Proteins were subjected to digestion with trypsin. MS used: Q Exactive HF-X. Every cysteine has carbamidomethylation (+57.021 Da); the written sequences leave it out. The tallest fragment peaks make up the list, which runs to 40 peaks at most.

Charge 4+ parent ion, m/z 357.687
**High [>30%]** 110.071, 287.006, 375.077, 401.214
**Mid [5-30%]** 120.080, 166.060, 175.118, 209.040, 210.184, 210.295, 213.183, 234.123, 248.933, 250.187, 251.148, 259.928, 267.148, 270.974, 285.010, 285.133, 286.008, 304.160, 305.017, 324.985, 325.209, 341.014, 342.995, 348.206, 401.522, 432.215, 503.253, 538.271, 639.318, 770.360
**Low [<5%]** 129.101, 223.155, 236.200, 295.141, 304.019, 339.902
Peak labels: 110.071 -> immonium H; 401.214 -> y3; 120.080 -> immonium F; 175.118 -> y1; 639.318 -> y5; 770.360 -> y6; 304.160 -> y2; 538.271 -> y4
Candidate sequences:
  LLHFFMTHPER, probability 98%
Mods: none | Molecular formula: C67H98N18O15S | Monoisotopic mass: 1426.7180 Da | Explained intensity: 27% | Backbone bonds with an ion: 6 of 10 | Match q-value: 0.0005 | Observed mass: 1426.719 Da